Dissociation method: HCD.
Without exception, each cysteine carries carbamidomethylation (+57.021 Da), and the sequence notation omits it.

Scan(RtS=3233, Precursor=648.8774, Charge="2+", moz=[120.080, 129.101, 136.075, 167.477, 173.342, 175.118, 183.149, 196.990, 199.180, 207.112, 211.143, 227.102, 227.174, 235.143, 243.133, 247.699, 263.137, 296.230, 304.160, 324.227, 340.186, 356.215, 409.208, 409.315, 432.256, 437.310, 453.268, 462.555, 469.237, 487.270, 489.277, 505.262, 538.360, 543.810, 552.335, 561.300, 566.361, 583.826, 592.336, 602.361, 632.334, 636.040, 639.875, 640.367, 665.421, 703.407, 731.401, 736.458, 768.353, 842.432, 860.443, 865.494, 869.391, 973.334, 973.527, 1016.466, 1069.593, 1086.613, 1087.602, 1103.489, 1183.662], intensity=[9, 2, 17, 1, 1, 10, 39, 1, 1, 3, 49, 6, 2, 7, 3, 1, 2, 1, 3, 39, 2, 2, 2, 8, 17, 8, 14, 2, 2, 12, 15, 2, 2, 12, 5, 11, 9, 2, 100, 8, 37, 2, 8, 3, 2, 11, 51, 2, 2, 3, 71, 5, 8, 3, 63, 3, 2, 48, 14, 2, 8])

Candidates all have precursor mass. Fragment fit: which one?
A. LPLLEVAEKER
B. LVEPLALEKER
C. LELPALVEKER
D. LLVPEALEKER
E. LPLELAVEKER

Answer: A

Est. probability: 99%
Annotated peaks:
y10++ 592.34
y7 860.44
y8 973.53
y6 731.40
b2 211.14
y9 1086.61
b3 324.23
a2 183.15
y5 632.33
y3 432.26
int. PLLE 453.27
y8++ 487.27
y9++ 543.81
y4 561.30
y1 175.12
y10 1183.66
b4 437.31
a4 409.32
precursor-H2O++ 639.88
b8 865.49
int. PLLEV 552.34
y2 304.16
int. LE 243.13
y7-H2O 842.43
precursor-NH3++ 640.37
int. LL 227.17
y9-NH3 1069.59
y10-NH3++ 583.83
b6 665.42
b7 736.46
int. LLE 356.22
a3 296.23
int. LL-CO 199.18